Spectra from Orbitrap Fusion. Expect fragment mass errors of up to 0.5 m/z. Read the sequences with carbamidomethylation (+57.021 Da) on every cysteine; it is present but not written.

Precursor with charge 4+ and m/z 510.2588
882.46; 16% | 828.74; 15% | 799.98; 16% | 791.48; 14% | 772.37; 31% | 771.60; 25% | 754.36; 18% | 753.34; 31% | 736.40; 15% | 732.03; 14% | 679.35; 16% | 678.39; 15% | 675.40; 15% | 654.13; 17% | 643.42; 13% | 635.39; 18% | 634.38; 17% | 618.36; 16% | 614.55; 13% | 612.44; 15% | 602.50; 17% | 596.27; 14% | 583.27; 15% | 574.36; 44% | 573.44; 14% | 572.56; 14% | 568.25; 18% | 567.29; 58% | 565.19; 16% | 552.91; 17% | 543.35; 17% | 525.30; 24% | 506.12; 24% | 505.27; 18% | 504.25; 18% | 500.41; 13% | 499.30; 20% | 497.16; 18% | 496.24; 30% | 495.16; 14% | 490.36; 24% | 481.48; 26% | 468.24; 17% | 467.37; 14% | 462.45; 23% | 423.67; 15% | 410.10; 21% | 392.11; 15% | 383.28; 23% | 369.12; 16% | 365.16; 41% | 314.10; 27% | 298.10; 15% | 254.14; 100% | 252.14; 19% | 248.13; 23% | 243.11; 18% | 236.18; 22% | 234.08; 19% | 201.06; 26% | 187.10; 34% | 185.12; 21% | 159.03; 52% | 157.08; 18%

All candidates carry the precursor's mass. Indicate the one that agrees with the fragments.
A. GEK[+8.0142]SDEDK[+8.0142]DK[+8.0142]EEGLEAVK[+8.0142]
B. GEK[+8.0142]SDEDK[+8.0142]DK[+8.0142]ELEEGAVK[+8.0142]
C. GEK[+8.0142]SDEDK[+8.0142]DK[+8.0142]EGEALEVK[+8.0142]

C
Ion types: b and y; matched: 17 for A, 19 for B and 22 for C.

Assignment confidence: very high, 99%
Explained peaks: a2 159.03 | b2 187.10 | y2 254.14 | y3-H2O 365.16 | y3 383.28 | b4-H2O 392.11 | b4 410.10 | y4 496.24 | y5 567.29 | y5 iso1 568.25 | y11^2 635.39 | b11^2 643.42 | b6 654.13 | y6-NH3 679.35 | y7 753.34 | y7 iso1 754.36 | y8 882.46